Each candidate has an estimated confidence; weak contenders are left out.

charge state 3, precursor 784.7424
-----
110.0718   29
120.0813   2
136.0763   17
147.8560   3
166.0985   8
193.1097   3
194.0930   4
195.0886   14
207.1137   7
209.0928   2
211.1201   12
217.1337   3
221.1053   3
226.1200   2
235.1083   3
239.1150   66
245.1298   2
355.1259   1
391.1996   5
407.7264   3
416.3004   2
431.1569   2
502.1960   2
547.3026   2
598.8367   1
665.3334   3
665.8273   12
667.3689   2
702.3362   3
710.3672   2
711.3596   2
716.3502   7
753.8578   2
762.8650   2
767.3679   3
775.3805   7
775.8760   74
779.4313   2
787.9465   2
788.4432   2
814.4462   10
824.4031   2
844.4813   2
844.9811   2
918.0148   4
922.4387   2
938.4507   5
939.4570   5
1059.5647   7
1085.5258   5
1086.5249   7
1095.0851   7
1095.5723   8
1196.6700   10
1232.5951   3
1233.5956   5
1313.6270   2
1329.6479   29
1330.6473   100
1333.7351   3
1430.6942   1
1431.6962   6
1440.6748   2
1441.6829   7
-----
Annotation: imm(H) at 110.0718, imm(F) at 120.0813, imm(Y) at 136.0763, a2 at 207.1137, b2 at 235.1083, internal-AN(-nh3)GE at 355.1259, y7^2 at 407.7264, y3 at 416.3004, internal-N(-nh3)GEF at 431.1569, y11^2 at 598.8367, y12^2 at 667.3689, y14-17^2 at 779.4313, y14^2 at 787.9465, y14^2 isotope at 788.4432, y7 at 814.4462, y15^2 at 844.4813, y15^2 isotope at 844.9811, y16^2 at 918.0148, y19^2 at 1059.5647, y20^2 at 1095.0851, y11 at 1196.6700, y12 at 1333.7351
Likeliest peptide: YAN(-nh3)GEFIQIHPTAIPGEDKLR - 40%
Precursor neutral mass: 2351.205 Da

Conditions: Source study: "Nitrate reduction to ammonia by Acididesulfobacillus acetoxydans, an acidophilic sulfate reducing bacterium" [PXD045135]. Derived from Acididesulfobacillus acetoxydans. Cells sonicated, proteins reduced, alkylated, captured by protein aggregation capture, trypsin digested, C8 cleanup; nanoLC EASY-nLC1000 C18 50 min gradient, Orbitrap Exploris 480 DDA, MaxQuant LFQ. The sample: strain: DSM 29876; material: cells; medium: anoxic basal medium with glycerol and yeast extract; time: mid-exponential phase; treatment: nitrate as electron acceptor (20 mM nitrate). Peptides were generated by digestion with trypsin. The fragmentation method was HCD, and the measurements were made on Orbitrap Exploris 480.